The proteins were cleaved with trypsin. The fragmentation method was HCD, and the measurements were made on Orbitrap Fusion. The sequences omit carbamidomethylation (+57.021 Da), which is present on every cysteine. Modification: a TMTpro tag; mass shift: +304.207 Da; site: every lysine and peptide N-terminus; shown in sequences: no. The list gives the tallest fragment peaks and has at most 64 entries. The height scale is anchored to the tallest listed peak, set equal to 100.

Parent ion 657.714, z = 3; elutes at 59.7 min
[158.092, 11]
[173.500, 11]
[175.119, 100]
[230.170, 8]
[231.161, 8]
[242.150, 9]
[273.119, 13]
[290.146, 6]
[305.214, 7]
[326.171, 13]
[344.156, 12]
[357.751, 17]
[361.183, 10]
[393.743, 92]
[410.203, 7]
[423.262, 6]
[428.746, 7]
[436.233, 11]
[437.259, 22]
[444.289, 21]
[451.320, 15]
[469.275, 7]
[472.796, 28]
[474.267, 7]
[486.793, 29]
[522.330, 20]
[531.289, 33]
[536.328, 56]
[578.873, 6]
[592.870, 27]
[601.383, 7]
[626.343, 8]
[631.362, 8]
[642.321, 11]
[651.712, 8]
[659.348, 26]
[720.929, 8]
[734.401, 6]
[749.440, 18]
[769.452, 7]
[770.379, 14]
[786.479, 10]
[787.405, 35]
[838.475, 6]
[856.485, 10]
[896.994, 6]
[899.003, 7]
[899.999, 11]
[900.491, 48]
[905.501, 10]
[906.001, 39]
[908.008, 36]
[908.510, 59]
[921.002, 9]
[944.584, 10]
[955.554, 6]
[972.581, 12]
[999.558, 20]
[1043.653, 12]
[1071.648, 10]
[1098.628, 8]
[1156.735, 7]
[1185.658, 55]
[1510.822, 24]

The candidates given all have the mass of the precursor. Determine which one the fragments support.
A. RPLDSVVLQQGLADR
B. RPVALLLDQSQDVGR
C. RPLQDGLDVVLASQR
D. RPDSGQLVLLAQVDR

The peptide is RPLDSVVLQQGLADR (A). Totals of matched b and y ions: 23 for A, 4 for B, 4 for C and 5 for D.

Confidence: very strong
Ions assigned:
158.092	y(1)-NH3+
175.119	y(1)+
231.161	b(1)++
242.150	internal LQ
273.119	y(2)-NH3+
290.146	y(2)+
305.214	whole tag
326.171	internal PLD
344.156	y(3)-NH3+
361.183	y(3)+
393.743	b(4)++
428.746	b(5)-NH3++
437.259	b(5)++
469.275	internal VLQQ
474.267	y(4)+
486.793	b(6)++
531.289	y(5)+
536.328	b(7)++
592.870	b(8)++
642.321	y(6)-NH3+
651.712	prec-H2O+++
659.348	y(6)+
720.929	b(10)++
749.440	b(11)++
769.452	b(4)-NH3+
770.379	y(7)-NH3+
786.479	b(4)+
787.405	y(7)+
856.485	b(5)-NH3+
900.491	y(8)+
944.584	a(6)+
955.554	b(6)-NH3+
972.581	b(6)+
999.558	y(9)+
1043.653	a(7)+
1071.648	b(7)+
1098.628	y(10)+
1185.658	y(11)+
1510.822	y(14)+